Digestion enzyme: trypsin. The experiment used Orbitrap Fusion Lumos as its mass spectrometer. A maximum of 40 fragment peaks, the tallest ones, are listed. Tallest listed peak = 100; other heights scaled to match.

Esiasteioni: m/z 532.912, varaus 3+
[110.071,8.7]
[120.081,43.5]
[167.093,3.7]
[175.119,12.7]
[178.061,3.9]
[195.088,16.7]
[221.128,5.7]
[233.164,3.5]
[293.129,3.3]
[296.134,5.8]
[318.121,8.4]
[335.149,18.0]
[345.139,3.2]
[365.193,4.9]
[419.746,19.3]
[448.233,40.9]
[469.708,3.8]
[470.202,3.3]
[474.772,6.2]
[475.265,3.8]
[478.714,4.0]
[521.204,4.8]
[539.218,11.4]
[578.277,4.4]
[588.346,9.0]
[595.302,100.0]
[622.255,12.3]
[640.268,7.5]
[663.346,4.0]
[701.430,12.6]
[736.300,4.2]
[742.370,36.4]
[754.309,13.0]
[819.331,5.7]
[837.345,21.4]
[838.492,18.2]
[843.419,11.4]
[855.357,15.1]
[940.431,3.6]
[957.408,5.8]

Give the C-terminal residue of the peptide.
Residue: arginine (R).

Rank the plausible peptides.
GHTQDTNTFFLC(+57.02)R, probability 99%

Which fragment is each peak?
595.302: y4
120.081: imm(F)
448.233: y3
742.370: y5
837.345: b8-H2O
335.149: y2
195.088: b2
855.357: b8
754.309: b7
175.119: y1
622.255: b6-H2O
539.218: b5
843.419: y6
110.071: imm(H)
318.121: y2-NH3
640.268: b6
296.134: b3
521.204: b5-H2O
578.277: y4-NH3
736.300: b7-H2O
167.093: a2
940.431: y7-NH3
345.139: int(TQD)

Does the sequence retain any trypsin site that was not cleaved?
Missed cleavages: none.